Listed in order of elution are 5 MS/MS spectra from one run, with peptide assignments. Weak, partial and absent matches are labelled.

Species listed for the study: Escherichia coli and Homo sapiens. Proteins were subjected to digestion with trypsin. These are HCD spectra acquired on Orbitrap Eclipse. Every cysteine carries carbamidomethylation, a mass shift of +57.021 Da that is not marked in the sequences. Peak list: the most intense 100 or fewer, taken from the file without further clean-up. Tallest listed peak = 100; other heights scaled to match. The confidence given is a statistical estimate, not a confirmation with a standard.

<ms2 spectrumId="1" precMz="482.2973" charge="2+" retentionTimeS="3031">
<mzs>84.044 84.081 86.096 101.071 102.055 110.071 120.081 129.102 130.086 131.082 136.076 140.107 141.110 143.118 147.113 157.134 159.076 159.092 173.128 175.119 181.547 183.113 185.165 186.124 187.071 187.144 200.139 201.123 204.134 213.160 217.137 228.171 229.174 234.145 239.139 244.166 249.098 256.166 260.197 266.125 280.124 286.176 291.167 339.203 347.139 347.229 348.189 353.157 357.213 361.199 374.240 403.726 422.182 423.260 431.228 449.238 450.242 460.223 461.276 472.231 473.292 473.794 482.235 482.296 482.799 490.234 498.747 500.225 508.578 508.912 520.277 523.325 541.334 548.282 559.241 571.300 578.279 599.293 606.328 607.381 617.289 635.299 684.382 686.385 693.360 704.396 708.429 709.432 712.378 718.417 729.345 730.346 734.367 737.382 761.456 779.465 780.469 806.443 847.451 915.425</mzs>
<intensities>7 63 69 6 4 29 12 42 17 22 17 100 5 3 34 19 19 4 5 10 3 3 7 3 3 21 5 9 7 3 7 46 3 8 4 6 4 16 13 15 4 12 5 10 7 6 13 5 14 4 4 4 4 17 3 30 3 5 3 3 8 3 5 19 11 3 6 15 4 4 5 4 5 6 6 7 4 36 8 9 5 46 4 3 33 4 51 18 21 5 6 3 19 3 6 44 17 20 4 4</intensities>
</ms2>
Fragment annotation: 147.113 = y1 +K, 260.197 = y2 +L, 423.260 = y3 +Y, 607.381 = y4 +K[Propionyl], 708.429 = y5 +T, 779.465 = y6 +A, 256.166 = b2 +K[Propionyl]A, 357.213 = b3 +T, 541.334 = b4 +K[Propionyl], 704.396 = b5 +Y, 129.102 = y1-H2O, 130.086 = y1-NH3, 761.456 = y6-H2O, 239.139 = b2-NH3, 339.203 = b3-H2O, 523.325 = b4-H2O, 686.385 = b5-H2O, 157.134 = a1, 228.171 = a2, 473.292 = parent-H2O++, 482.296 = parent++, 431.228 = int(TK[Propionyl]Y-H2O), 449.238 = int(TK[Propionyl]Y), 461.276 = int(K[Propionyl]YL), 520.277 = int(ATK[Propionyl]Y), 84.081 = immonium K-NH3, 86.096 = immonium L/I, 136.076 = immonium Y, 229.174 = a2 iso1, 450.242 = int(TK[Propionyl]Y) iso1, 473.794 = parent-H2O++ iso1, 482.799 = parent++ iso1, 709.432 = y5 iso1, 780.469 = y6 iso1
Candidate sequences: {"K[Propionyl]ATK[Propionyl]YLK": 0.75, "[Propionyl]-KATK[Propionyl]YLK": 0.15}
Measured neutral mass: 962.580 Da

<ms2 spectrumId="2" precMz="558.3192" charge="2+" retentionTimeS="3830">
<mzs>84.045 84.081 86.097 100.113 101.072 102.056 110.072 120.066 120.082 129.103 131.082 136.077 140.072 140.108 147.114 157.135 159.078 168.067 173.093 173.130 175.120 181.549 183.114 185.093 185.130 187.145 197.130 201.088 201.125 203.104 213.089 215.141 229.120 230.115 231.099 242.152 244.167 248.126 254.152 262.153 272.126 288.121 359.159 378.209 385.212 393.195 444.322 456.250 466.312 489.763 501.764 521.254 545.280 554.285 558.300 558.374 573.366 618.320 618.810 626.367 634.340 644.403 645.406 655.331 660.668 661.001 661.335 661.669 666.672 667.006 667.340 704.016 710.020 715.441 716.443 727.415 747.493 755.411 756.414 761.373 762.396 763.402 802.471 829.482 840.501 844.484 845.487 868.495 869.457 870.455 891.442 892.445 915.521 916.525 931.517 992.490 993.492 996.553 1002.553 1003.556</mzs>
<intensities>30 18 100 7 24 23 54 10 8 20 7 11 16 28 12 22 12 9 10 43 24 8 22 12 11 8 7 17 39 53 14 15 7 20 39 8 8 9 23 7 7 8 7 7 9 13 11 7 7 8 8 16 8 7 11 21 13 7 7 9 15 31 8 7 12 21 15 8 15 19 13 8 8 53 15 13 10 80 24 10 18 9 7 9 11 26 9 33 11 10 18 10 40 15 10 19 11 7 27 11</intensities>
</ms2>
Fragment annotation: 147.114 = y1 +K, 444.322 = y3 +K[Propionyl]L, 573.366 = y4 +E, 644.403 = y5 +A, 715.441 = y6 +A, 844.484 = y7 +E, 915.521 = y8 +A, 1002.553 = y9 +S, 201.125 = b2 +LS, 129.103 = y1-H2O, 183.114 = b2-H2O, 254.152 = b3-H2O, 173.130 = a2, 244.167 = a3, 272.126 = int(AEA), 288.121 = int(SAE), 359.159 = int(SAEA), 385.212 = int(AEK[Propionyl]), 456.250 = int(AAEK[Propionyl]), 84.045 = immonium E-H2O, 84.081 = immonium K-NH3, 86.097 = immonium L/I, 102.056 = immonium E, 645.406 = y5 iso1, 716.443 = y6 iso1, 845.487 = y7 iso1, 916.525 = y8 iso1, 1003.556 = y9 iso1
Candidate sequences: {"LSAEAAEK[Propionyl]LK": 0.90}
PTMs: propionylation on K8
Chemical formula: C49H86N12O17
Monoisotopic mass: 1114.6234 Da
Measured neutral mass: 1114.624 Da
Order not shown by the fragments: K8-L9

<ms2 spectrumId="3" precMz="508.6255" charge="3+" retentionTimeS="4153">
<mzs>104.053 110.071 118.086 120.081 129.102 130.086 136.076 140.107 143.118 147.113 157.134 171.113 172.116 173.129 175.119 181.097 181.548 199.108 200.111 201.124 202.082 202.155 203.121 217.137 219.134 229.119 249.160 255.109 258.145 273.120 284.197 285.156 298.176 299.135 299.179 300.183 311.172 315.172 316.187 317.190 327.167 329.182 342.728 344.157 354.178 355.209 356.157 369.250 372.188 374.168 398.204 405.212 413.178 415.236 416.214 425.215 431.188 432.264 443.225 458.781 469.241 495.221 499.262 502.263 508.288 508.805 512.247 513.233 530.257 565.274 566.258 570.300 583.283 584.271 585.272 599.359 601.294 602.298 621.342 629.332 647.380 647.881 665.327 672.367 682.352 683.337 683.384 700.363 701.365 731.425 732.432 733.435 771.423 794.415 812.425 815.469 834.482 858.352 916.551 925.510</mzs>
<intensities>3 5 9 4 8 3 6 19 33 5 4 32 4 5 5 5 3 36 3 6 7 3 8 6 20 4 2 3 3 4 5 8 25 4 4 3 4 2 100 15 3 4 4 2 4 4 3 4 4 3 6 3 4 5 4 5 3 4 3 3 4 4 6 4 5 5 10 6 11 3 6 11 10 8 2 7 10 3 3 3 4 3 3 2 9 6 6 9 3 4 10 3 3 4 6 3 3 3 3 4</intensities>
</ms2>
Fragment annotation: 147.113 = y1 +K, 355.209 = y3 +HA, 570.300 = y5 +SQ, 683.384 = y6 +I, 812.425 = y7 +E, 925.510 = y8 +I, 647.380 = y10++ +K[Propionyl]K[Propionyl], 415.236 = b3 +MVK[Propionyl], 599.359 = b4 +K[Propionyl], 129.102 = y1-H2O, 130.086 = y1-NH3, 201.124 = y2-NH3, 794.415 = y7-H2O, 203.121 = a2, 104.053 = immonium M, 110.071 = immonium H, 647.881 = y10++ iso1
Candidate sequences: {"MVK[Propionyl]K[Propionyl]IEISQHAK": 0.40}
Measured neutral mass: 1522.855 Da

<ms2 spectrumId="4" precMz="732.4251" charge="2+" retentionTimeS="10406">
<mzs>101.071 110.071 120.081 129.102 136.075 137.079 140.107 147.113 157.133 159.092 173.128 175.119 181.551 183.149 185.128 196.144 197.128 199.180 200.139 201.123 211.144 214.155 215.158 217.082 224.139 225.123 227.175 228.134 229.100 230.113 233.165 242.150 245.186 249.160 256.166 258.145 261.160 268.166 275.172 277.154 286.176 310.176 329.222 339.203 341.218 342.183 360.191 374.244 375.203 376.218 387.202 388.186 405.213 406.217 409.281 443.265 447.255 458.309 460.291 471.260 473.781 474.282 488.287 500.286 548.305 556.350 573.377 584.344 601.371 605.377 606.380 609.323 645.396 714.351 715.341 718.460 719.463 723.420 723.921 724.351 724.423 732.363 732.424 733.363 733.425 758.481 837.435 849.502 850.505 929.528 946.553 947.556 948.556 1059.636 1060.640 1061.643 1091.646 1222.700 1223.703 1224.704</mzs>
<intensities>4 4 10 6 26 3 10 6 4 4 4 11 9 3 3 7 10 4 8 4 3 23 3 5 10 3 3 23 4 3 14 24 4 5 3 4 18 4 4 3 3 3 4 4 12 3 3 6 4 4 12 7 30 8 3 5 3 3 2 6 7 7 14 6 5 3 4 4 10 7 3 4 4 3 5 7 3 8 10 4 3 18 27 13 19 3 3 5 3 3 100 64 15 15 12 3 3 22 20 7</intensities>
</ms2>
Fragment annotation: 175.119 = y1 +R, 458.309 = y3 +K[Propionyl]V, 605.377 = y4 +F, 718.460 = y5 +L, 849.502 = y6 +M, 946.553 = y7 +P, 473.781 = y7++, 1059.636 = y8 +L, 1222.700 = y9 +Y, 242.150 = b2 +QL, 405.213 = b3 +Y, 929.528 = y7-NH3, 224.139 = b2-H2O, 225.123 = b2-NH3, 387.202 = b3-H2O, 388.186 = b3-NH3, 500.286 = b4-H2O, 101.071 = a1, 214.155 = a2, 723.420 = parent-H2O++, 732.424 = parent++, 183.149 = int(LP-CO), 211.144 = int(LP), 229.100 = int(PM), 233.165 = int(LF-CO), 249.160 = int(LY-CO), 261.160 = int(LF), 277.154 = int(LY), 342.183 = int(LPM), 120.081 = immonium F, 136.075 = immonium Y, 137.079 = immonium Y iso1, 215.158 = a2 iso1, 406.217 = b3 iso1, 474.282 = y7++ iso1, 606.380 = y4 iso1, 719.463 = y5 iso1, 723.921 = parent-H2O++ iso1, 724.423 = parent-H2O++ iso2, 850.505 = y6 iso1, 947.556 = y7 iso1, 948.556 = y7 iso2, 1060.640 = y8 iso1, 1061.643 = y8 iso2, 1223.703 = y9 iso1, 1224.704 = y9 iso2
Candidate sequences: {"QLYLPMLFK[Propionyl]VR": 0.90}
PTMs: propionylation on K9
Chemical formula: C71H114N16O15S
Monoisotopic mass: 1462.8370 Da
Measured neutral mass: 1462.836 Da
Order not shown by the fragments: Q1-L2, K9-V10

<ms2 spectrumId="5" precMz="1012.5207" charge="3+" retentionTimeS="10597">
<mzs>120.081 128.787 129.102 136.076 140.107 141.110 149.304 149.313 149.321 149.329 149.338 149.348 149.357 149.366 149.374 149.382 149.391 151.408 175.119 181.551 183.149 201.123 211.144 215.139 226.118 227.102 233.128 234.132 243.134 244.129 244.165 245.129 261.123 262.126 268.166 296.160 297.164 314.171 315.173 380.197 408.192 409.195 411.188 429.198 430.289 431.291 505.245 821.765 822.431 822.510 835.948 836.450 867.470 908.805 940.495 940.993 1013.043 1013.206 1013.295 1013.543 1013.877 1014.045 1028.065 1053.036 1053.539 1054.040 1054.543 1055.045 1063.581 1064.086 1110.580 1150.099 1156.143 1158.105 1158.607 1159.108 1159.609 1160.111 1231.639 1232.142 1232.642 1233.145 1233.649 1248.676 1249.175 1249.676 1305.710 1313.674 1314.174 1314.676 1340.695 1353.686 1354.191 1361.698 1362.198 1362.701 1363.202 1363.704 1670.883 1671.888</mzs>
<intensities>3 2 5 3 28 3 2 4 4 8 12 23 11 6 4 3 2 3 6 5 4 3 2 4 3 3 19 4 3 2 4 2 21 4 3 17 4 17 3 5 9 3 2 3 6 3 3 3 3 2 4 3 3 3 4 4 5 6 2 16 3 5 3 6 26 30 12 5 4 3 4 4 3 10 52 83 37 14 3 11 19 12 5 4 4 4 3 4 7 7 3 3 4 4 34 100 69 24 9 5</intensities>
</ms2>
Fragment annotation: 175.119 = y1 +R, 430.289 = y3 +RV, 1053.036 = y17++, 1158.105 = y19++ +PI, 1231.639 = y20++ +F, 1361.698 = y22++ +PY, 314.171 = b2 +EK[Propionyl], 867.470 = y7-NH3, 296.160 = b2-H2O, 120.081 = immonium F, 136.076 = immonium Y, 297.164 = b2-H2O iso1, 315.173 = b2 iso1, 431.291 = y3 iso1
Candidate sequences: {"EK[Propionyl]PYFPIPEEYTFIQNVPLEDRVR": 0.40}
Measured neutral mass: 3034.540 Da